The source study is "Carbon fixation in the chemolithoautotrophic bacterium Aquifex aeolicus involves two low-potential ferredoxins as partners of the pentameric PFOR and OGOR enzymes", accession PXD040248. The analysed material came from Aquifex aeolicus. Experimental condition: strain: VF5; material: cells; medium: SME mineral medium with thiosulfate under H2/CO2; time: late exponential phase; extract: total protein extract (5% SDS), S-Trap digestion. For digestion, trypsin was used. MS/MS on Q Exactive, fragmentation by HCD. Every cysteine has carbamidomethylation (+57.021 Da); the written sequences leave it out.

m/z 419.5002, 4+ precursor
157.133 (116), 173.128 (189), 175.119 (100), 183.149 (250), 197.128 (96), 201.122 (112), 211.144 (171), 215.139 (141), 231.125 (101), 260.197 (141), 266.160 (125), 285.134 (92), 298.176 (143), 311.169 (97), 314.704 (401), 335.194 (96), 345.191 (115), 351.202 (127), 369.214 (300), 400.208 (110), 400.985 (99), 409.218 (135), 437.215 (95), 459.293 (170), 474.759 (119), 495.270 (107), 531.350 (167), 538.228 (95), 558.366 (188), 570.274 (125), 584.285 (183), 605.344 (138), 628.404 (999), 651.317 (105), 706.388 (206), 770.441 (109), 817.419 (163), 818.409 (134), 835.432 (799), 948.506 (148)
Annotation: y2 260.197 | y5 531.350 | y6 628.404 | y6(2+) 314.704 | b2 266.160 | b5 605.344 | b6 706.388 | b7 835.432 | b8 948.506 | b8(2+) 474.759 | y4-17(2+) 201.122 | b7-18 817.419 | b7-17 818.409 | b7-18(2+) 409.218 | internal PI-28 183.149 | internal VP 197.128 | internal PI 211.144 | internal LT 215.139 | internal PIS 298.176 | internal PISA 369.214 | internal PELTE 570.274
Candidate: KHPELTEIVPISALK
Conf.: 99%
Molecular formula: C77H131N19O22; Calculated monoisotopic mass: 1673.9716 Da; Error: +0.1 ppm; Share of listed intensity explained: 69%; From protein: GTPase Era (era, O67800); Location: 144-158; Species: Aquifex aeolicus; Residues whose order the peaks leave open: K1-H2, P3-L5, I11-A13, L14-K15